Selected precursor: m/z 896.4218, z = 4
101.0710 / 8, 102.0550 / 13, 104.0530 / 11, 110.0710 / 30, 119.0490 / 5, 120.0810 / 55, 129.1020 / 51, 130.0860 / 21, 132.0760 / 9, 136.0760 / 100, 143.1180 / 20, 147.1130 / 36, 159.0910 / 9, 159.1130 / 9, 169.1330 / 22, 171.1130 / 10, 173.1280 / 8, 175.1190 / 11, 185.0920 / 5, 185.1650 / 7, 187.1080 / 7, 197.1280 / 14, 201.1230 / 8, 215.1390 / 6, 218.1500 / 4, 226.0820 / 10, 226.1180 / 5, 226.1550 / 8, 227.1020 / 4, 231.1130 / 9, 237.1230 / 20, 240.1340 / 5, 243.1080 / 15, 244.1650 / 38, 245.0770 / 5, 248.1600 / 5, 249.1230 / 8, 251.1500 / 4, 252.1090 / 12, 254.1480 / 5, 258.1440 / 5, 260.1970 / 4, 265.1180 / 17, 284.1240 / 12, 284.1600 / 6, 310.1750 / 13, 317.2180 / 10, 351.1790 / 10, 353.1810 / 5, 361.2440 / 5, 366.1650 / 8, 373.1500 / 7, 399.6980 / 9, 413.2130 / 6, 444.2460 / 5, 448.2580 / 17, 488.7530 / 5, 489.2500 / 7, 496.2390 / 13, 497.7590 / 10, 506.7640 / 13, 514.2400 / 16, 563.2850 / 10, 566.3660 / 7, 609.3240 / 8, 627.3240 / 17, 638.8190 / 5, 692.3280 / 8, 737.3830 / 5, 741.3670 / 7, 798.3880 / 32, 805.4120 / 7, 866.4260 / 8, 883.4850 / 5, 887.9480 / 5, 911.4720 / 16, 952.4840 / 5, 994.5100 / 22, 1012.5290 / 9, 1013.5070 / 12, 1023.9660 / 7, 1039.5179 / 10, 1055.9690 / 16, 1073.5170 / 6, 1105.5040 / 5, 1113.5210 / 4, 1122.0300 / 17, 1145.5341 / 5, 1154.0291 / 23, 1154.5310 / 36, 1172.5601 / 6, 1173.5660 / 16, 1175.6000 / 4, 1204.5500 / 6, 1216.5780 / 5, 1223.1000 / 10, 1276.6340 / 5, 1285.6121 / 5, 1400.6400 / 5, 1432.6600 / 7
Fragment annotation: 147.1130 [y1 +K], 260.1970 [y2 +L], 317.2180 [y3 +G], 159.1130 [y3++], 448.2580 [y4 +M], 563.2850 [y5 +D], 692.3280 [y6 +E], 805.4120 [y7 +L], 952.4840 [y8 +F], 1039.5179 [y9 +S], 1055.9690 [y18++], 1105.5040 [y19++ +V], 1154.0291 [y20++ +P], 1204.5500 [y21++ +T], 252.1090 [b2 +HN], 351.1790 [b3 +V], 514.2400 [b4 +Y], 627.3240 [b5 +I], 741.3670 [b6 +N], 798.3880 [b7 +G], 399.6980 [b7++], 911.4720 [b8 +I], 1012.5290 [b9 +T], 506.7640 [b9++], 1276.6340 [b11 +YT], 638.8190 [b11++], 129.1020 [y1-H2O], 130.0860 [y1-NH3], 1285.6121 [y11-CH4SO], 1400.6400 [y12-CH4SO], 1023.9660 [y18-CH4SO++], 1122.0300 [y20-CH4SO++], 1172.5601 [y21-CH4SO++], 994.5100 [b9-H2O], 497.7590 [b9-H2O++], 143.1180 [GI-CO internal], 169.1330 [PV-CO internal], 171.1130 [GI internal], 187.1080 [VS internal], 197.1280 [PV internal], 215.1390 [IT internal], 237.1230 [TY-CO internal], 240.1340 [EK-H2O internal], 245.0770 [ED internal], 258.1440 [EK internal], 265.1180 [TY internal], 284.1600 [PVS internal], 366.1650 [TYT internal], 102.0550 [imm E], 104.0530 [imm M], 110.0710 [imm H], 120.0810 [imm F], 136.0760 [imm Y], 1154.5310 [y20++ isotope]
Proposed peptide: HNVYINGITYTPVSSTNEKDM(ox)YSFLEDMGLK - very high
Modified residues: oxidation on M21 | Chemical formula: C158H240N38O53S2 | Calculated monoisotopic mass: 3581.6694 Da | Explained intensity: 70% | Bond coverage: 21 of 30 | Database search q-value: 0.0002 | Source protein: Alpha-2-macroglobulin (A2M, P01023) | Position in protein: 646-676 | Taxon: Homo sapiens | Measured neutral mass: 3581.658 Da | Residues the ladder does not order: H1-N2, S14-Y22

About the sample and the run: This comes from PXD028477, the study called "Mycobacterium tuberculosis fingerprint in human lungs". Species listed for the study: Homo sapiens and Mycobacterium tuberculosis H37Rv. Recorded for this sample: material: exhaled breath condensate; extract: total protein, trypsin digest. The peptides result from digestion with trypsin. Mass spectrometer: Q Exactive HF-X.